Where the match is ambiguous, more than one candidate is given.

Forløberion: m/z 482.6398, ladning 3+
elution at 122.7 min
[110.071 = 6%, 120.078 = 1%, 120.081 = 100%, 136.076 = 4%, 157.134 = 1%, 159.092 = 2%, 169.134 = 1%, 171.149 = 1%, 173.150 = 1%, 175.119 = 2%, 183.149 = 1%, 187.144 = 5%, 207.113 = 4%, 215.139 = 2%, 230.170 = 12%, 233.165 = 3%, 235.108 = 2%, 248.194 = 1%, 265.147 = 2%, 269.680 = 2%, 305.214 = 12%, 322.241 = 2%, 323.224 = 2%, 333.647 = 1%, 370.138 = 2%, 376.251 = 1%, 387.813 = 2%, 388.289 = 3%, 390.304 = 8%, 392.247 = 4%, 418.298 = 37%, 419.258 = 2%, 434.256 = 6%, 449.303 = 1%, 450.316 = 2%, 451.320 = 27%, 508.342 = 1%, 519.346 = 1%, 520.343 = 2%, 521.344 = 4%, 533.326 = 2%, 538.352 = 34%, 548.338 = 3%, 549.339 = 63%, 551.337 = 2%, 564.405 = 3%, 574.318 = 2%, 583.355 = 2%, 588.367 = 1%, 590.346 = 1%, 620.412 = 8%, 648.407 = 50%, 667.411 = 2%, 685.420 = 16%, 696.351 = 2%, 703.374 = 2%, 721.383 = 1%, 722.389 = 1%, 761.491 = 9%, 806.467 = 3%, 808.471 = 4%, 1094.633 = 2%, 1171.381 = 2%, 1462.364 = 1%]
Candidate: (+304.21)-LMVIFSK(+304.21)
Confidence: confident
Mods: a TMTpro tag on the N-terminus and a TMTpro tag on K7; Elemental formula: C56[13C]14H118N10[15N]4O15S; Mass error: +0.2 ppm; Intensity explained: 77%; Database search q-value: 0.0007; Protein match: 45 kDa calcium-binding protein (SDF4, Q9BRK5); Protein positions: 103-109; Taxon: Homo sapiens
Assigned peaks: immonium F = 120.081, int FS-CO = 207.113, int FS = 235.108, y2++ = 269.680, whole tag = 305.214, a1 = 390.304, b1 = 418.298, y1 = 451.320, y2-H2O = 520.343, a2 = 521.344, y2 = 538.352, b2 = 549.339, a3 = 620.412, b3 = 648.407, y3-H2O = 667.411, y3 = 685.420, b4 = 761.491

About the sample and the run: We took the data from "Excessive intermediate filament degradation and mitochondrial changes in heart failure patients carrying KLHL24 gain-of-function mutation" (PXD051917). The origin of the sample is Homo sapiens. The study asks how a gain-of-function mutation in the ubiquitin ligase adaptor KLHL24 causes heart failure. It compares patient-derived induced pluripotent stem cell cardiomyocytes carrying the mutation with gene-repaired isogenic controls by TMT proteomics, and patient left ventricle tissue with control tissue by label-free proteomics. Proteins were proteolysed with trypsin. Note that the data were acquired on Orbitrap Exploris 480 with HCD fragmentation.